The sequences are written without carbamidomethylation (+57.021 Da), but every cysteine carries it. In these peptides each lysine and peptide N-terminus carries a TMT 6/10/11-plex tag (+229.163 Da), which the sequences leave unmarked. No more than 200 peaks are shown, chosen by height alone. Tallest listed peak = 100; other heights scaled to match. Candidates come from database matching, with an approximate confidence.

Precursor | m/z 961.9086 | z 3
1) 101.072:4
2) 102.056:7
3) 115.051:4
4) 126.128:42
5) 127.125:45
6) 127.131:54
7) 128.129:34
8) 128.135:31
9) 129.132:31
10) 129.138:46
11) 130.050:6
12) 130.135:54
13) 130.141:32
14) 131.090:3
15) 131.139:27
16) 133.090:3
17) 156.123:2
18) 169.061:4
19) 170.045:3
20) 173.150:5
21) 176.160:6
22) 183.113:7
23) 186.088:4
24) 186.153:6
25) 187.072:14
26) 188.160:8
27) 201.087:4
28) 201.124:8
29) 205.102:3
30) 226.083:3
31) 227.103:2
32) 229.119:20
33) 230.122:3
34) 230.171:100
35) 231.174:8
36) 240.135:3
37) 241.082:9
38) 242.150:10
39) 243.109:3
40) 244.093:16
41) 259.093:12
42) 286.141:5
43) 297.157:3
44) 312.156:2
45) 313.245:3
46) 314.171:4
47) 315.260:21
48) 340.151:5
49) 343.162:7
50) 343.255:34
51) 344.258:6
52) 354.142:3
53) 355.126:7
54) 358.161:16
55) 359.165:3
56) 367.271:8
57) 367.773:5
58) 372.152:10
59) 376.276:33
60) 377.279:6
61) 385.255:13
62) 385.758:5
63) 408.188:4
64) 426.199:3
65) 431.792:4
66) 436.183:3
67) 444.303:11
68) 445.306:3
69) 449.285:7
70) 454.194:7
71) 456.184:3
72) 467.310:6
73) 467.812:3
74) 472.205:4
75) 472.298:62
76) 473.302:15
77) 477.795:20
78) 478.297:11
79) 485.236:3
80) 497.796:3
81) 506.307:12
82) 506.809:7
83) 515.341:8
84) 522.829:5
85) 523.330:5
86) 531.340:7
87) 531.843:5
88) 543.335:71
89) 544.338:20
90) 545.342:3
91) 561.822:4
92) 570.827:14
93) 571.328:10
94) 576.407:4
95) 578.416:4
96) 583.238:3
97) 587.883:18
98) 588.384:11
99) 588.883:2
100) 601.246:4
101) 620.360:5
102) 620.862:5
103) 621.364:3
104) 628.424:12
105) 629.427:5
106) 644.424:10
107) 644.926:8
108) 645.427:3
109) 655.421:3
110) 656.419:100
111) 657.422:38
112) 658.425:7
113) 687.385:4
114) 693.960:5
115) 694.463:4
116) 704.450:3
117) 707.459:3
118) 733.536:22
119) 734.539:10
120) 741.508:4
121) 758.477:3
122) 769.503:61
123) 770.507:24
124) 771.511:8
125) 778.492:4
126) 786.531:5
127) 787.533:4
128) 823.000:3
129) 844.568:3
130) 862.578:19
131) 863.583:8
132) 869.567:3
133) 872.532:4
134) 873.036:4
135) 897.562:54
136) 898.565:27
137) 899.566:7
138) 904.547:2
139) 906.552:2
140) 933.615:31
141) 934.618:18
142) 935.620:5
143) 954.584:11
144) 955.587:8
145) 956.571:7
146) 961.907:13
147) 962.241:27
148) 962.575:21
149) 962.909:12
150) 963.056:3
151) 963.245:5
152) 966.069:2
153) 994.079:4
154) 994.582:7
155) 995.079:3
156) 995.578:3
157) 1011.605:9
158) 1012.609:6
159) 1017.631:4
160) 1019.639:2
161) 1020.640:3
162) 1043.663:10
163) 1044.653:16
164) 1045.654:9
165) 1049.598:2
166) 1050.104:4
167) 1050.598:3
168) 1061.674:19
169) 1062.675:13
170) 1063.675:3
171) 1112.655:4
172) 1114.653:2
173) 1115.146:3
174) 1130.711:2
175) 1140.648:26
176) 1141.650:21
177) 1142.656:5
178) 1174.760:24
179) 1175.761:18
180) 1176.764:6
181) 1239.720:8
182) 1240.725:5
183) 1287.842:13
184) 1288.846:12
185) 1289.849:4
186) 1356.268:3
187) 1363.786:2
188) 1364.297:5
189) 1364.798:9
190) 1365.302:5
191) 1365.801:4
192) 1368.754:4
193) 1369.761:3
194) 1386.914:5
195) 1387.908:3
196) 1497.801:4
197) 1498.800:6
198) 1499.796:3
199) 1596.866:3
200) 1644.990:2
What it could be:
* LEAILQNSPDAKIFCLVHK - 75%
Fragment annotation: 230.17: tag ion; 656.42: b4+; 543.34: b3+; 472.30: b2+; 769.50: b5+; 130.14: tag reporter; 897.56: b6+; 127.13: tag reporter; 129.14: tag reporter; 127.13: tag reporter; 126.13: tag reporter; 657.42: b4+ iso1; 128.13: tag reporter; 343.26: b1+; 376.28: y1+; 130.14: tag reporter; 129.13: tag reporter; 128.14: tag reporter; 898.57: b6+ iso1; 131.14: tag reporter; 770.51: b5+ iso1; 315.26: a1+; 544.34: b3+ iso1; 473.30: b2+ iso1; 628.42: a4+; 444.30: a2+; 1011.61: b7+; 231.17: tag ion iso1; 515.34: a3+; 771.51: b5+ iso2; 102.06: immonium E; 994.58: b7-NH3+; 658.43: b4+ iso2; 899.57: b6+ iso2; 1012.61: b7+ iso1; 377.28: y1+ iso1; 344.26: b1+ iso1; 629.43: a4+ iso1; 741.51: a5+; 314.17: internal-EAI; 101.07: immonium Q; 869.57: a6+; 445.31: a2+ iso1; 545.34: b3+ iso2; 995.58: b7-NH3+ iso1

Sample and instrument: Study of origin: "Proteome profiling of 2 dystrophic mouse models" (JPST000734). Organism: Mus musculus. Sample conditions: strain: C57BL/6 background; material: tibialis anterior muscle; health: mixed: healthy and Duchenne muscular dystrophy models; time: 80 weeks of age; multiplexed genotypes: wild type, mdx, mdx52 (3 mice each); fraction: IEF fraction 41. Protein digestion was performed with trypsin. Which instrument and fragmentation? Q Exactive and HCD.